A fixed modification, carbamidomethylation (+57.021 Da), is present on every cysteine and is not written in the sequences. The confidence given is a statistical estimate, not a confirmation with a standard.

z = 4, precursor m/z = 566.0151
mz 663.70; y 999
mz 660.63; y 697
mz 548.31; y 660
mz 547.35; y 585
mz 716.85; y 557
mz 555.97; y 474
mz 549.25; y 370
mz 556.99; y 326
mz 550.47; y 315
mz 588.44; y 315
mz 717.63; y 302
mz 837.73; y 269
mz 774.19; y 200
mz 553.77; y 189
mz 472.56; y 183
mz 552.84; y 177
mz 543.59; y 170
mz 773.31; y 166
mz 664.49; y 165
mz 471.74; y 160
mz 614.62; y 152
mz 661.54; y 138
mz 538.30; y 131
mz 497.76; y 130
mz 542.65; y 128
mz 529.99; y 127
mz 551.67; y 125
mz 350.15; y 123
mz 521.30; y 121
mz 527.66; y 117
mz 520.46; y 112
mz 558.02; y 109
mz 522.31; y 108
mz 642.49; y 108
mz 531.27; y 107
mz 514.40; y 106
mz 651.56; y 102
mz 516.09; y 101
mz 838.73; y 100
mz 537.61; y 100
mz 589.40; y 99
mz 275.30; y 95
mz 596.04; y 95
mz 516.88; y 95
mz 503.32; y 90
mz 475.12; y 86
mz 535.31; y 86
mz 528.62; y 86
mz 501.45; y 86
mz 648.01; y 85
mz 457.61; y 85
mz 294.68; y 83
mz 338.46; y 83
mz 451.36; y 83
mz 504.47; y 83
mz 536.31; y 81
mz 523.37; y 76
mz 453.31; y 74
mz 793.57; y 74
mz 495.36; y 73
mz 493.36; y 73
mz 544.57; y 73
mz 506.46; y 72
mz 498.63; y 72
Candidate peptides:
1) LCM(ox)VRPCEQEPEQPTDKK, probability 99%
Chemical formula: C92H153N27O33S3 | Precursor error: +1.2 ppm | Matched intensity: 29% | Cleavages seen: 7 of 17 | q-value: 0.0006 | Taxon: Homo sapiens | Precursor neutral mass: 2260.031 Da
Peak annotations: {"275.30": "y2", "588.44": "y5", "589.40": "y5 M+1", "596.04": "b9 2+", "660.63": "b10 2+", "663.70": "y16 3+", "716.85": "y17 3+", "773.31": "b6 or b12 2+", "793.57": "y13 2+", "837.73": "b13 2+"}

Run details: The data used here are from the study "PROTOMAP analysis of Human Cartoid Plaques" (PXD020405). The analysed material came from Homo sapiens. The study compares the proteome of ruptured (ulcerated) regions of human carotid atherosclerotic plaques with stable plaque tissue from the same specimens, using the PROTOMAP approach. Conditions of this sample: material: carotid atherosclerotic plaque tissue; clinical group: carotid atherosclerosis; method: SDS-PAGE in-gel tryptic digest, label-free LC-MS/MS; fraction: gel band 11. Digested with trypsin. Acquired with CID fragmentation. Low-resolution MS/MS; allow 0.5 m/z on fragment masses.